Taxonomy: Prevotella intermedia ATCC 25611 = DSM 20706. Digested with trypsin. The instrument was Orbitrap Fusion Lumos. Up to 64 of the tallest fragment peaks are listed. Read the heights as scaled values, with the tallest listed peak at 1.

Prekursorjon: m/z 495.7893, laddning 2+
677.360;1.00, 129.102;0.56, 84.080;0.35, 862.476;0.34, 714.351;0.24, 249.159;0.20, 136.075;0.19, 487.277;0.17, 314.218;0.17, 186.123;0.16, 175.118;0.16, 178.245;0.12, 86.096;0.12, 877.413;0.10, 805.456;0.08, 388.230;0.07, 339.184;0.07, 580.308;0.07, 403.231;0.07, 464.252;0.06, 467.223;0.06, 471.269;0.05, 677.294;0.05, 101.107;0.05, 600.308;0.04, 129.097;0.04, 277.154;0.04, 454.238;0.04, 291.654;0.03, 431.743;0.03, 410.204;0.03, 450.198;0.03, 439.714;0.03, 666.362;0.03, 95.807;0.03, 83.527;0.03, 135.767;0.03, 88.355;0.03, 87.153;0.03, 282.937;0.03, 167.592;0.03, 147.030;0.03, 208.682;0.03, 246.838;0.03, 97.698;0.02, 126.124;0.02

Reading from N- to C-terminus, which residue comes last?
Arginine, symbol R.

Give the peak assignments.
175.118 → y(1) +R
467.223 → y(3) +YE
580.308 → y(4) +I
677.360 → y(5) +P
339.184 → y(5)^2+
805.456 → y(6) +K
403.231 → y(6)^2+
862.476 → y(7) +G
431.743 → y(7)^2+
186.123 → b(2) +KG
314.218 → b(3) +K
450.198 → y(3)-NH3
101.107 → a(1)
487.277 → precursor-NH3^2+
249.159 → IY-CO internal
277.154 → IY internal
84.080 → imm. K-NH3
86.096 → imm. L/I
136.075 → imm. Y

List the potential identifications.
1) KGKPIYER (very high)

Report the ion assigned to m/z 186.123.
Ion b(2) is the peak at m/z 186.123: the first 2 residues (KG), charge 1+.